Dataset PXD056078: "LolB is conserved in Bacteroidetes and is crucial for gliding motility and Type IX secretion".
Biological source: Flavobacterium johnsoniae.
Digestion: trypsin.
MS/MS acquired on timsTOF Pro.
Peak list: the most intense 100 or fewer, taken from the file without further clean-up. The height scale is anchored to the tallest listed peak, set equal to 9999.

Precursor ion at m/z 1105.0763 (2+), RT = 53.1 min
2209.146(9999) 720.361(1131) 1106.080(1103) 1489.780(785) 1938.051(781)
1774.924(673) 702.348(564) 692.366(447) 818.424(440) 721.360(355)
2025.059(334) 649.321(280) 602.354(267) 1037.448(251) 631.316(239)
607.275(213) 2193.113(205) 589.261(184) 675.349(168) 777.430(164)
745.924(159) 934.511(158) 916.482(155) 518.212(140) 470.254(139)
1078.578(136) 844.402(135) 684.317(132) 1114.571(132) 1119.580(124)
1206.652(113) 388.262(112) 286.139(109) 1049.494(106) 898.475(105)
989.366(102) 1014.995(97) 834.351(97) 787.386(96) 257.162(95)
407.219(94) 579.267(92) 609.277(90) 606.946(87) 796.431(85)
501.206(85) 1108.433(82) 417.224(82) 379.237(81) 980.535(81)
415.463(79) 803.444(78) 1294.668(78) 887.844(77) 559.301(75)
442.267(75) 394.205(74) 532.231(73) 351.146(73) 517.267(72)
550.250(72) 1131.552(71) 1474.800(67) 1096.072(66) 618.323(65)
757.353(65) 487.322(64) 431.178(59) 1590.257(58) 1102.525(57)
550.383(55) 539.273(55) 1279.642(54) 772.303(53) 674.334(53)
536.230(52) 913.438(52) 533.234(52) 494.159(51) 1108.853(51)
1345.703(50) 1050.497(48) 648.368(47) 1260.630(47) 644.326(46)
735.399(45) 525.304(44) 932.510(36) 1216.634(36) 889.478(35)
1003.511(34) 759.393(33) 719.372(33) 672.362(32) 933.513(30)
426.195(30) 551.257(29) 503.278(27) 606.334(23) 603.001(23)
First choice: LASYN(deam)GIPVSQFLSEDVLQK
Certainty: 0.90
Next best: none
Mods: deamidation on N5; Precursor mass error: +3.0 ppm; Matched intensity: 68%; From protein: Malate dehydrogenase (mdh, A5FHP3); Residues: 186-205; Species: Flavobacterium johnsoniae; Order not shown by the fragments: L1-A2, S3-Y4, P8-V9, F12-L13, S14-E15, L18-K20
Labelled peaks: 257.16 = y2-H2O, 286.14 = int(N(deam)GI), 388.26 = y3, 431.18 = int(SEDV), 487.32 = y4, 550.25 = b5, 551.26 = b5+i, 589.26 = b6-H2O, 602.35 = y5, 607.28 = b6, 692.37 = a7, 702.35 = b7-H2O, 720.36 = b7, 721.36 = b7+i, 818.42 = y7, 898.48 = b9-H2O, 916.48 = b9, 1003.51 = b10, 1078.58 = y9, 1096.07 = precursor-H2O²⁺, 1131.55 = b11, 1206.65 = y10, 1260.63 = b12-H2O, 1489.78 = y13, 1774.92 = y16, 2025.06 = y18, 2209.15 = precursor